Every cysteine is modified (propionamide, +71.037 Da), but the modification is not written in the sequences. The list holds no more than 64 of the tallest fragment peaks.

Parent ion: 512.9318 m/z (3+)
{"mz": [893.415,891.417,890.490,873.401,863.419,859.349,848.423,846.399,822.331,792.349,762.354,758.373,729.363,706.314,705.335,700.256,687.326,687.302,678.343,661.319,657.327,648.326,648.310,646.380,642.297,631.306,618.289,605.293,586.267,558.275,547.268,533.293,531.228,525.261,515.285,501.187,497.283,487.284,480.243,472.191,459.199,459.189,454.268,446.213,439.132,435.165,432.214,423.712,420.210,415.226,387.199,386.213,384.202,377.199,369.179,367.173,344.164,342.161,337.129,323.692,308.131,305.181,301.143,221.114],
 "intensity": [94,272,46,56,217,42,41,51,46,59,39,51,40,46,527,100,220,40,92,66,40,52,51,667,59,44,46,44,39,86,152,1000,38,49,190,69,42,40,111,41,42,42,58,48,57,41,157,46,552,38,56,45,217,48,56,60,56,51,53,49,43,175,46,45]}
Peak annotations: 305.181 = y3 +GTK, 420.210 = y4 +D, 533.293 = y5 +L, 646.380 = y6 +L, 323.692 = y6²⁺, 384.202 = b3 +FVH, 547.268 = b4 +Y, 648.310 = b5 +T, 705.335 = b6 +G, 891.417 = b7 +W, 446.213 = b7²⁺, 515.285 = y5-H2O, 687.326 = b6-H2O, 344.164 = b6-H2O²⁺, 873.401 = b7-H2O, 863.419 = a7, 459.199 = int. HYTG
Best candidate: FVHYTGWLLDGTK - secure
Modified residues: none; Precursor mass error: -2.4 ppm; Backbone bonds with an ion: 8 of 12; From protein: Peptidyl-prolyl cis-trans isomerase FKBP4 (FKBP4, Q02790); Position in protein: 54-66; Taxon: Homo sapiens; Measured neutral mass: 1535.774 Da; Termini: one end was not made by the enzyme

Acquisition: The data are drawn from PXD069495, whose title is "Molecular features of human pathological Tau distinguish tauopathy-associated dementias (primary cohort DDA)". Taxon: Homo sapiens. Experimental condition: material: cerebral cortex; clinical group: Alzheimer disease; extract: sarkosyl-insoluble fraction. Peptides were generated by digestion with trypsin. Acquisition was done on timsTOF Pro.